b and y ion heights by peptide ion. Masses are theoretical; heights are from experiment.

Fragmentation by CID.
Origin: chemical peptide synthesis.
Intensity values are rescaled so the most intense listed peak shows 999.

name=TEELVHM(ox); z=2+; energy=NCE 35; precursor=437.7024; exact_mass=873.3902
#m/z (Th)	height	label
166.053	40	y1
231.098	490	b2
303.112	200	y2
355.179	20	b6^2
360.140	140	b3
387.179	20	y6^2
402.181	190	y3
473.224	100	b4
515.265	180	y4
572.293	80	b5
644.307	999	y5
709.352	70	b6
773.350	20	y6

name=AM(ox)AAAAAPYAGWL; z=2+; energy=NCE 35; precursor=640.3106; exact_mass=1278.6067
#m/z (Th)	height	label
290.117	20	b3
318.181	20	y2
361.154	50	b4
375.203	20	y3
432.191	70	b5
446.240	50	y4
503.228	440	b6
574.265	999	b7
609.303	80	y5
671.318	20	b8
706.356	669	y6
777.393	539	y7
834.381	60	b9
848.430	110	y8
905.419	60	b10
919.467	110	y9
962.440	90	b11
990.504	10	y10
1148.519	30	b12

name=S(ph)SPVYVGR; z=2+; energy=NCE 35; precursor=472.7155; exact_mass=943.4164
#m/z (Th)	height	label
175.119	40	y1
232.140	669	y2
255.038	140	b2
331.209	519	y3
345.700	999	y6^2
352.090	10	b3
451.159	360	b4
494.272	579	y4
593.341	200	y5
614.222	310	b5
690.393	450	y6
713.291	450	b6
770.312	20	b7

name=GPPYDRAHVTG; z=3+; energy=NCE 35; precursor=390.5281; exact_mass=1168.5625
#m/z (Th)	height	label
155.081	50	b2
459.725	10	y8^2
497.249	30	b9^2
508.251	999	y9^2

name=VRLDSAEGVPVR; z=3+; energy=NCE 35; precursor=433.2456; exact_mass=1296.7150
#m/z (Th)	height	label
175.119	30	y1
185.134	20	b3^2
186.124	140	y3^2
235.658	20	y4^2
256.177	20	b2
264.169	20	y5^2
274.187	40	y2
286.164	10	b5^2
321.682	40	b6^2
328.690	40	y6^2
364.208	10	y7^2
369.261	20	b3
371.240	999	y3
386.203	220	b7^2
407.725	40	y8^2
414.714	230	b8^2
464.248	529	b9^2
465.238	320	y9^2
470.309	40	y4
484.288	40	b4
512.775	10	b10^2
527.330	250	y5
571.320	20	b5
599.831	10	y11^2
642.357	80	b6
656.373	50	y6
771.400	50	b7
814.442	10	y8
828.421	170	b8
927.489	50	b9

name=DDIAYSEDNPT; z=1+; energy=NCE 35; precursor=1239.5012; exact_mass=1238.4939
#m/z (Th)	height	label
415.182	20	b4
446.188	40	y4
575.231	20	y5
578.246	90	b5
662.263	260	y6
665.278	70	b6
794.320	100	b7
825.326	200	y7
896.363	90	y8
909.347	160	b8
1009.447	30	y9
1023.390	999	b9
1120.443	90	b10
1124.474	150	y10

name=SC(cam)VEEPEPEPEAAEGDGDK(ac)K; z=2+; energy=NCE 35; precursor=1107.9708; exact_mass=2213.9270
#m/z (Th)	height	label
317.218	20	y2
347.138	30	b3
476.181	50	b4
489.267	60	y4
579.767	20	y11^2
604.294	20	y5
605.224	200	b5
661.315	150	y6
692.815	100	y13^2
702.276	30	b6
790.358	130	y7
831.319	190	b7
861.395	190	y8
870.384	100	y16^2
928.372	20	b8
932.432	120	y9
934.905	90	y17^2
984.439	120	y18^2
1057.414	330	b9
1061.475	20	y10
1064.455	30	y19^2
1158.527	579	y11
1283.510	80	b11
1287.570	20	y12
1354.547	90	b12
1384.623	739	y13
1425.584	100	b13
1513.665	20	y14
1554.626	130	b14
1610.718	999	y15
1611.648	440	b15
1726.675	80	b16
1739.761	90	y16
1868.803	30	y17
1898.723	80	b18